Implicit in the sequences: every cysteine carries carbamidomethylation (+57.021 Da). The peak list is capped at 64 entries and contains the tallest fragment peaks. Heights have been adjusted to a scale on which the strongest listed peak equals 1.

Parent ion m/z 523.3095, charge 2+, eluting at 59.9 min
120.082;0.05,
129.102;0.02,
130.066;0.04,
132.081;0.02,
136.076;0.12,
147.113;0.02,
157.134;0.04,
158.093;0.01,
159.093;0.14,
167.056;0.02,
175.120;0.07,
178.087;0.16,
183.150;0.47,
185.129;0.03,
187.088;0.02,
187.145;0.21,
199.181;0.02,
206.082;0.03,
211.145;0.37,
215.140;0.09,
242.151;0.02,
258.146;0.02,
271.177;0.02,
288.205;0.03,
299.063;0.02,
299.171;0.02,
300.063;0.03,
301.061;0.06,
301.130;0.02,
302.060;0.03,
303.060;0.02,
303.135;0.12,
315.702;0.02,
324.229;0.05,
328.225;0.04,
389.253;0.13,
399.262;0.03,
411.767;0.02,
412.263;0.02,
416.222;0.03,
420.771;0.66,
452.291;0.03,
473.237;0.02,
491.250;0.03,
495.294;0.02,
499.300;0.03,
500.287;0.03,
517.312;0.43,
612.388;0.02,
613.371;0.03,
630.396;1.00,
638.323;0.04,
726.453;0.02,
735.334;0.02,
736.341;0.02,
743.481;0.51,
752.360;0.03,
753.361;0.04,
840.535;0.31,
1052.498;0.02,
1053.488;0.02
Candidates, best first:
* [Acetyl]-YPLIQTLR | high, 99%
PTMs: acetylation on the N-terminus
Theoretical neutral mass: 1044.5968 Da
Intensity explained: 84%
Cleavages seen: 7 of 7
Source protein: Chitotriosidase-1 (CHIT1, Q13231)
Precursor neutral mass: 1044.604 Da
Labelled peaks: 136.076 imm(Y), 158.093 y(1)-NH3+, 175.120 y(1)+, 178.087 a(1)+, 183.150 PL-CO internal, 187.145 TL-CO internal, 206.082 b(1)+, 211.145 PL internal, 215.140 TL internal, 242.151 IQ internal, 271.177 y(2)-NH3+, 288.205 y(2)+, 303.135 b(2)+, 315.702 y(5)++, 324.229 PLI internal, 389.253 y(3)+, 411.767 y(7)-H2O++, 416.222 b(3)+, 420.771 y(7)++, 452.291 PLIQ internal, 499.300 y(4)-H2O+, 500.287 y(4)-NH3+, 517.312 y(4)+, 612.388 y(5)-H2O+, 613.371 y(5)-NH3+, 630.396 y(5)+, 726.453 y(6)-NH3+, 743.481 y(6)+, 840.535 y(7)+

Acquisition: Sample species: Homo sapiens. Proteins were proteolysed with trypsin. These are HCD spectra.